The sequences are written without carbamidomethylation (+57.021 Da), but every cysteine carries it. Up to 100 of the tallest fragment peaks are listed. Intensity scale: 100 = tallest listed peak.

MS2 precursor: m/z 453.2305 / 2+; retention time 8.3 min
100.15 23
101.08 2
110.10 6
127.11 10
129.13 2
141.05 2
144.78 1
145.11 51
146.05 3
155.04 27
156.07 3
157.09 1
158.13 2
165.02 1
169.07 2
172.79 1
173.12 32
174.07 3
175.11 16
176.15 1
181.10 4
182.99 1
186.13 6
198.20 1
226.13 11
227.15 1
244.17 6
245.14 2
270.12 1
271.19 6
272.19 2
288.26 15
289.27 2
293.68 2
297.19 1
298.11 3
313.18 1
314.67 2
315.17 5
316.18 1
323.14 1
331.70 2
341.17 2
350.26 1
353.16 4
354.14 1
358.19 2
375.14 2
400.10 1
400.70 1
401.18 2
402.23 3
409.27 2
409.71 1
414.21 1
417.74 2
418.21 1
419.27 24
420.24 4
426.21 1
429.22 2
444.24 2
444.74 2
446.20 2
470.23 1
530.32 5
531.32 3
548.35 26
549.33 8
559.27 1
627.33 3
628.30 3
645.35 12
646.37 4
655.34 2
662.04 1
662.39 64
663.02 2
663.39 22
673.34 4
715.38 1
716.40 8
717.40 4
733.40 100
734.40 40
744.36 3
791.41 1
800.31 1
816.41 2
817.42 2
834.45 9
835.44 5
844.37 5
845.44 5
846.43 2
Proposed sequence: ATANEMLR
ID confidence: 0.99
Chemical formula: C36H64N12O13S
Calculated monoisotopic mass: 904.4437 Da
Error: +3.1 ppm
Intensity explained: 71%
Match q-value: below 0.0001
Protein: PEFG-CTERM sorting domain-containing protein (Nmar_0343, A9A455)
Position in protein: 43-50
Species: Nitrosopumilus maritimus
Order not fixed by the main ion series: none
Ion assignments: 145.11 -> a2, 155.04 -> b2-H2O, 158.13 -> y1-NH3, 173.12 -> b2, 175.11 -> y1, 226.13 -> b3-H2O, 244.17 -> b3, 271.19 -> y2-NH3, 288.26 -> y2, 402.23 -> y3-NH3, 419.27 -> y3, 420.24 -> y3+i, 530.32 -> y4-H2O, 548.35 -> y4, 549.33 -> y4+i, 645.35 -> y5-NH3, 646.37 -> y5-NH3+i, 662.39 -> y5, 716.40 -> y6-NH3, 717.40 -> y6-NH3+i, 733.40 -> y6, 734.40 -> y6+i, 817.42 -> y7-NH3, 834.45 -> y7, 835.44 -> y7+i

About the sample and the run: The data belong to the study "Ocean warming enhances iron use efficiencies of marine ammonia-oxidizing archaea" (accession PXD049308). Sample species: Nitrosopumilus maritimus SCM1. The protease here was trypsin. Acquisition was done on Orbitrap Fusion. Low-resolution MS/MS; allow 0.5 m/z on fragment masses.